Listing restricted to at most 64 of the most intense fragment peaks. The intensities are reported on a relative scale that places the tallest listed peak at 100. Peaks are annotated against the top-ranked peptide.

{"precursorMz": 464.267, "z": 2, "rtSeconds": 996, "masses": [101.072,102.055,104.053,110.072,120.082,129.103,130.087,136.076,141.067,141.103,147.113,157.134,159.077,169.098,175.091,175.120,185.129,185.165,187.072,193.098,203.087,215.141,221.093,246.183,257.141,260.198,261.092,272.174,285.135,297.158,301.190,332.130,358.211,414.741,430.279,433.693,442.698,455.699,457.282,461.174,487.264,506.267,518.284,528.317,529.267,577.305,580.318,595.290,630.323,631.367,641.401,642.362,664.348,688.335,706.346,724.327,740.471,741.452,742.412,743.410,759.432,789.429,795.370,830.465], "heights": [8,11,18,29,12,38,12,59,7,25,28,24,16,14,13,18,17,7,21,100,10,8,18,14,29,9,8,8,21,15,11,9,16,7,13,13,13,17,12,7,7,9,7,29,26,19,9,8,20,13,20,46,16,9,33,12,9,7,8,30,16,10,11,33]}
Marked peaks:
147.11 y1 +K
260.20 y2 +L
518.28 y4 +EE
631.37 y5 +I
759.43 y6 +Q
830.47 y7 +A
169.10 b2 +PA
297.16 b3 +Q
129.10 y1-H2O
130.09 y1-NH3
141.10 a2
101.07 Q immonium
102.06 E immonium
First choice: PAQIEELK
Conf.: 90%
Alternative assignments: none in contention
Modifications: none; Formula: C41H70N10O14; Explained intensity: 20%; Backbone bonds with an ion: 6 of 7; Protein: Adenylylsulfate reductase subunit A (SAMN02745218_02689, A0A1M5D0T3); Location: 465-472; Termini: one end was not made by the enzyme

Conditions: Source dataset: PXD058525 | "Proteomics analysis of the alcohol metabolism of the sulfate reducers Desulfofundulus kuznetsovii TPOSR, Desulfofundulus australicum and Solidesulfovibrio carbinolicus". Sample conditions: material: cells; genotype: wild type; treatment: electron donor: methanol; dose: 20 mM; medium: sulfate basal medium with cobalt and vitamin B12; time: mid-exponential phase. The proteins underwent trypsin digestion. Acquisition details: instrument Orbitrap Exploris 480, fragmentation HCD.